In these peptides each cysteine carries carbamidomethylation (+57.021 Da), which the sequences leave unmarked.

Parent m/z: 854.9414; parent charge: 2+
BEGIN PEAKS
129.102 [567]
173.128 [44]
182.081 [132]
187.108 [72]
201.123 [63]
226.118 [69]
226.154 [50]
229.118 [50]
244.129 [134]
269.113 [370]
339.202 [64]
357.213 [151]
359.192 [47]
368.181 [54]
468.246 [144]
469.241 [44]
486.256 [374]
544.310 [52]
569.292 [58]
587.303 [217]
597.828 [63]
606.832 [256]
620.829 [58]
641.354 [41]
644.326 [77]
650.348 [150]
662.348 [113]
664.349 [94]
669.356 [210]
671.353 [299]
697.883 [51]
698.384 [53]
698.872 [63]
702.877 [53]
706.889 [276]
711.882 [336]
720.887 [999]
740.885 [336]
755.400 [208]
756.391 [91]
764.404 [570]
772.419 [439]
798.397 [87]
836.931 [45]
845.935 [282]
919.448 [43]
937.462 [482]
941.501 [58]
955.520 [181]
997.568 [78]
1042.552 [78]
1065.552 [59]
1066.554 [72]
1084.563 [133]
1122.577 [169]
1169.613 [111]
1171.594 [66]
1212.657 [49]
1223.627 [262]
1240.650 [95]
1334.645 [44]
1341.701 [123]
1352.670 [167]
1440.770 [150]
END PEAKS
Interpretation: LDKETGKPKGDATVSY
Certainty: 99%
Mods: none; Calculated mass: 1707.8679 Da; Explained intensity: 74%; Bond coverage: 13 of 15; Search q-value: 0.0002; From protein: RNA-binding protein EWS (EWSR1, Q01844); Taxon: Homo sapiens; Observed mass: 1707.868 Da
Peak annotations:
m/z 720.887: b14²⁺
m/z 764.404: b15²⁺
m/z 937.462: y9
m/z 772.419: b7
m/z 486.256: b4
m/z 269.113: y2
m/z 740.885: y14²⁺
m/z 711.882: b14-H2O²⁺
m/z 671.353: b13²⁺
m/z 845.935: prec-H2O²⁺
m/z 1223.627: y12
m/z 587.303: b5
m/z 755.400: b7-NH3
m/z 1122.577: y11
m/z 1352.670: y13
m/z 357.213: b3
m/z 1440.770: b14
m/z 468.246: b4-H2O
m/z 244.129: internal DK
m/z 182.081: y1
m/z 1341.701: b13
m/z 662.348: b13-H2O²⁺
m/z 1169.613: b11
m/z 1240.650: b12
m/z 798.397: y15²⁺
m/z 997.568: b9
m/z 644.326: b6
m/z 1066.554: y10 M+1
m/z 187.108: internal VS
m/z 339.202: b3-H2O
m/z 201.123: a2
m/z 1065.552: y10
m/z 569.292: b5-H2O
m/z 620.829: b12²⁺
m/z 368.181: y3
m/z 226.154: internal KP
m/z 229.118: b2
m/z 1212.657: a12
m/z 359.192: internal KET
m/z 469.241: internal PKGDA
m/z 919.448: y9-H2O

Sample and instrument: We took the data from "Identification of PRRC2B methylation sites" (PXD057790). This sample is of Homo sapiens origin. The study asks whether arginines in the RG-rich regions of the human RNA-binding protein PRRC2B are methylated. HA-tagged PRRC2B was immunoprecipitated from transfected HEK 293T cells, digested with chymotrypsin and analysed by LC-MS/MS to map methylated arginines. Experimental condition: strain: HEK 293T; extract: chymotrypsin digest. Protein cleavage by chymotrypsin. Acquired on Q Exactive with HCD.